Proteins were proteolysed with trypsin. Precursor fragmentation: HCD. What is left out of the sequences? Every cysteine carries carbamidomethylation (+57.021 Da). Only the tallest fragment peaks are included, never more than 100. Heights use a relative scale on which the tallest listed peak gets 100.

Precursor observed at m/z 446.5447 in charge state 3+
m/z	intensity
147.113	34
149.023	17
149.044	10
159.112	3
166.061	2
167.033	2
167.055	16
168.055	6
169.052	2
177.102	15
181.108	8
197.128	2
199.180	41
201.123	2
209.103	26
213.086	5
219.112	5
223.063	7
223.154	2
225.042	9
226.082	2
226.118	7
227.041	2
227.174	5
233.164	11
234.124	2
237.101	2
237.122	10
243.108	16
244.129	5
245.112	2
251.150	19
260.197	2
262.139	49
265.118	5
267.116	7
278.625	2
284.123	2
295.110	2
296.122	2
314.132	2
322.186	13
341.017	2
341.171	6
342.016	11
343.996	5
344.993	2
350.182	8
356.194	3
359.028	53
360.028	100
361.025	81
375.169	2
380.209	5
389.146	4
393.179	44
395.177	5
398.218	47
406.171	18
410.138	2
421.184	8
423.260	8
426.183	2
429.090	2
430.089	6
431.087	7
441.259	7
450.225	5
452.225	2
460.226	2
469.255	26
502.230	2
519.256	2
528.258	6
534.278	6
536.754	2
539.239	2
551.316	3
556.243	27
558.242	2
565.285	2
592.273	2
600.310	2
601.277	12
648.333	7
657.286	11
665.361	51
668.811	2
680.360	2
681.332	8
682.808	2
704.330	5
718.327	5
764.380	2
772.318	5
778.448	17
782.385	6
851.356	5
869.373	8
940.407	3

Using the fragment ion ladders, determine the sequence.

The precursor sits at m/z 446.5447 with charge 3+, so the neutral mass is 1336.612 Da.

y series, read from the C-terminus, starting from water plus a proton (19.018):
y1 147.113: +128.095 = K
y2 262.139: +115.026 = D
y3 393.179: +131.040 = M
y4 556.243: +163.064 = Y
y5 657.286: +101.043 = T
y6 772.318: +115.032 = D
y7 869.373: +97.055 = P
y8 940.407: +71.034 = A
The gap from the last y ion to the whole peptide (MH+) is 397.21, which corresponds to unidentified residues

Reading from the N-terminal end, the b series starts at a proton (1.007):
b 398.218: +397.211 = unidentified residues
b 469.255: +71.037 = A
b 681.332: +212.077 = a gap, perhaps D + P
b 782.385: +101.053 = T

So far the sequence reads [397.211 Da]APDTYMDK, with masses in place of the unread parts.

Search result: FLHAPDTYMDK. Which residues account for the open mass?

Gap 397.211 -> FLH (397.211)
Its calculated mass is 1336.612 Da, and the precursor gives 1336.612.

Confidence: 99%
Matched peaks: 147.113: y1; 233.164: a2; 244.129: y2-H2O; 245.112: y2-NH3; 262.139: y2; 278.625: y4^2; 284.123: int. APD; 296.122: int. PDT-H2O; 314.132: int. PDT; 322.186: int. LHA; 341.171: b6^2; 375.169: y3-H2O; 380.209: b3-H2O; 393.179: y3; 398.218: b3; 410.138: int. YMD; 421.184: int. HAPD; 426.183: y7-H2O^2; 441.259: a4; 469.255: b4; 539.239: y9^2; 556.243: y4; 657.286: y5; 681.332: b6; 772.318: y6; 782.385: b7; 851.356: y7-H2O; 869.373: y7; 940.407: y8